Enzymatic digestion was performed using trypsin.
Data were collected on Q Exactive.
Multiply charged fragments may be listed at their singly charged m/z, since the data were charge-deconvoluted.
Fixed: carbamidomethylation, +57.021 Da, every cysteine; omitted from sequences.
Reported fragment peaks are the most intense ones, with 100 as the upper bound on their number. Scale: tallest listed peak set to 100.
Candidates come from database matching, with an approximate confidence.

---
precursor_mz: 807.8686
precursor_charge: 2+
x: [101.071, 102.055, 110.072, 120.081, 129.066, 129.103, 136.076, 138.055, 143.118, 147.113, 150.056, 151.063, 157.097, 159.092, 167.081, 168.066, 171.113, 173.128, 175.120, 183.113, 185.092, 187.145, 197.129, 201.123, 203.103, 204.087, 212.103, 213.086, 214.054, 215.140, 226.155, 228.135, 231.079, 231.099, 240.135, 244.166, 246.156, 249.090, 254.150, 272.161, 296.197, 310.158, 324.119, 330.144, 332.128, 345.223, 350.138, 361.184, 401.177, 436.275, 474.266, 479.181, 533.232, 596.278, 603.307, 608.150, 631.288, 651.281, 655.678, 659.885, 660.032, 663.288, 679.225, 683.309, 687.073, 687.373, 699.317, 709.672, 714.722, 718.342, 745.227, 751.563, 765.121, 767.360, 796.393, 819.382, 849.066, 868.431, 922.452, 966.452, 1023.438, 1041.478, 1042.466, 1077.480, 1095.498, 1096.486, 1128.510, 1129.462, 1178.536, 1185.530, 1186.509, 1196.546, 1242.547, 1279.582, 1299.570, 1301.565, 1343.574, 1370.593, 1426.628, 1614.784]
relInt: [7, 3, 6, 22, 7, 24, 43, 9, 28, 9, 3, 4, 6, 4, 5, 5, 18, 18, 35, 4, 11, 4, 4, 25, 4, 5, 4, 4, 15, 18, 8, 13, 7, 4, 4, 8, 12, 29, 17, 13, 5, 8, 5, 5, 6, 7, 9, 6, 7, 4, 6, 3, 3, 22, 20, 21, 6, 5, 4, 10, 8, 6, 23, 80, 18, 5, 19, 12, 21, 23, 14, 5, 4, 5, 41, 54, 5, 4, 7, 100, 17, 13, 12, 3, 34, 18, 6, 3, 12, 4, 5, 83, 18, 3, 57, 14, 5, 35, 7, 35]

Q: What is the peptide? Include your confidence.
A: GITM(ox)TEFTDEEVAR
Assignment confidence: near certain, 99%

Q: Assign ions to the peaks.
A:
ion	m/z
y1	175.120
y2	246.156
y3	345.223
y4	474.266
y5	603.307
y6	718.342
y7	819.382
y8	966.452
y9	1095.498
y10	1196.546
y11	1343.574
b2	171.113
b3	272.161
y9-H2O	1077.480
y10-H2O	1178.536
y11-CH4SO	1279.582
y11-H2O^2	663.288
y12-H2O	1426.628
b3-H2O	254.150
a2	143.118
a3	244.166
internal-TM(ox)T-H2O	332.128
internal-TM(ox)T	350.138
internal-TM(ox)TE	479.181
imm E	102.055
imm F	120.081

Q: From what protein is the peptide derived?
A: ADP-ribosylation factor GTPase activating protein, putative (Tb11.01.1230, Q383Y2), residues 56 to 69.

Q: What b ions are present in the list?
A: b2 and b3.

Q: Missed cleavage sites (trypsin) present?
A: Zero missed sites.

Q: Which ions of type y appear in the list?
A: y1, y2, y3, y4, y5, y6, y7, y8, y9, y10 and y11.